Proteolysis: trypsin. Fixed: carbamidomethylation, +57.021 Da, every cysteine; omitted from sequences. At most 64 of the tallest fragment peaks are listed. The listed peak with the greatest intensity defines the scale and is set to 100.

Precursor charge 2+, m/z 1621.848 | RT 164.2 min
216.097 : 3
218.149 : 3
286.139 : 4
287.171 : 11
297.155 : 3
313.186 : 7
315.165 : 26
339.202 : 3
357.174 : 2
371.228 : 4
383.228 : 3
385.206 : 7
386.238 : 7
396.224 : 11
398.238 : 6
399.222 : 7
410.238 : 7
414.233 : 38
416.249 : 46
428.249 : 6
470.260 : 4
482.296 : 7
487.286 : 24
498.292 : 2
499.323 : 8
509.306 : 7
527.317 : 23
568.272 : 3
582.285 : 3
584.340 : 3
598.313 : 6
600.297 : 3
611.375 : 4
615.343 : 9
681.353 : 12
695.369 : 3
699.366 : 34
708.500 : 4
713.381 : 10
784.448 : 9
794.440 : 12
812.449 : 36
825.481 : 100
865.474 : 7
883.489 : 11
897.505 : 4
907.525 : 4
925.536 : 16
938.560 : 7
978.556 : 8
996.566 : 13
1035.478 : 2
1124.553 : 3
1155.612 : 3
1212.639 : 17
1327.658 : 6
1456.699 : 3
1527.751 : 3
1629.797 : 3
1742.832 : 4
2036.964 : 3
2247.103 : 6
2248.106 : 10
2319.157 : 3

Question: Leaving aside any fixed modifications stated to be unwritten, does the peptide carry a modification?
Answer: No reportable modification.

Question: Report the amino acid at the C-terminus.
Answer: Residue: lysine (K).

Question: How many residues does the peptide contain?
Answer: It contains 32 residues.

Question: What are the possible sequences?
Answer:
  TGGVVIGDIIAPIFFNTAEDGGCIPIQAPTAK	confident

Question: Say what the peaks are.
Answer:
  825.481 y8
  416.249 y4
  414.233 b5
  812.449 b9
  699.366 b8
  315.165 b4
  487.286 y5
  527.317 b6
  1212.639 y12
  925.536 b10
  996.566 b11
  681.353 b8-H2O
  794.440 b9-H2O
  287.171 a4
  396.224 b5-H2O
  2248.106 y21 13C
  615.343 y6
  499.323 a6
  978.556 b11-H2O
  399.222 y4-NH3
  410.238 PIQA internal
  386.238 a5
  385.206 VIGD internal
  938.560 y9
  509.306 b6-H2O
  313.186 IQA internal
  598.313 y6-NH3
  1327.658 y13
  398.238 y4-H2O
  2247.103 y21
  1742.832 y17
  286.139 IGD internal
  907.525 b10-H2O
  470.260 y5-NH3
  216.097 b3
  339.202 PIQ internal
  2036.964 y19
  1527.751 y15
  297.155 b4-H2O
  1155.612 y11
  1456.699 y14
  218.149 y2
  584.340 b7

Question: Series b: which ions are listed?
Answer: b3, b4, b5, b6, b7, b8, b9, b10 and b11.

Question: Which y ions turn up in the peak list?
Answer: y2, y4, y5, y6, y8, y9, y11, y12, y13, y14, y15, y17, y19 and y21.

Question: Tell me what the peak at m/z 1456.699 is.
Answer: m/z 1456.699 corresponds to y14, i.e. the last 14 residues (EDGGCIPIQAPTAK), charge 1+.